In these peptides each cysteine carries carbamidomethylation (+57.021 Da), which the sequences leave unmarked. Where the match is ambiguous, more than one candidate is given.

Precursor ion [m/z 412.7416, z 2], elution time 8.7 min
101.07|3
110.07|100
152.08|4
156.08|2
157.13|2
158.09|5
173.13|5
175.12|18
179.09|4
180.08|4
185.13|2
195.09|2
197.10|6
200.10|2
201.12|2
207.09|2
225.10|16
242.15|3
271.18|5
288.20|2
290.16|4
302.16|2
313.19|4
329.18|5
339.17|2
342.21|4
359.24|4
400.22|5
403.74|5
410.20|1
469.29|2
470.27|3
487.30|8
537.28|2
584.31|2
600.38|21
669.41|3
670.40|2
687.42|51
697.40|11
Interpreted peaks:
mz,ion
110.07,imm(H)
687.42,y6
600.38,y5
175.12,y1
225.10,b2
487.30,y4
197.10,a2
329.18,internal SLQ
403.74,p-H2O 2+
158.09,y1-NH3
400.22,internal SLQA
173.13,internal SL-CO
271.18,y2-NH3
313.19,internal LQA
342.21,y3-NH3
359.24,y3
470.27,y4-NH3
101.07,imm(Q)
242.15,internal LQ
669.41,y6-H2O
537.28,b5
207.09,b2-H2O
201.12,internal SL
288.20,y2
200.10,internal QA
185.13,internal AL
157.13,internal AL-CO
469.29,y4-H2O
Likeliest peptide: HSLQALR - 0.99
PTMs: none
Molecular formula: C35H61N13O10
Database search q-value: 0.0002
Neutral mass: 823.469 Da
Residues whose order the peaks leave open: none

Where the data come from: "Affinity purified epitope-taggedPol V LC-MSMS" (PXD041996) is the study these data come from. This sample is of Arabidopsis thaliana origin. Sample conditions: strain: T87 cell line; material: cultured cells; genotype: stably expressing 3xFLAG-10xHis-NRPE1 and GFP; extract: anti-FLAG affinity purified Pol V complex; medium: JPL3 medium. Protein cleavage by trypsin. Data were collected with HCD fragmentation on Q Exactive.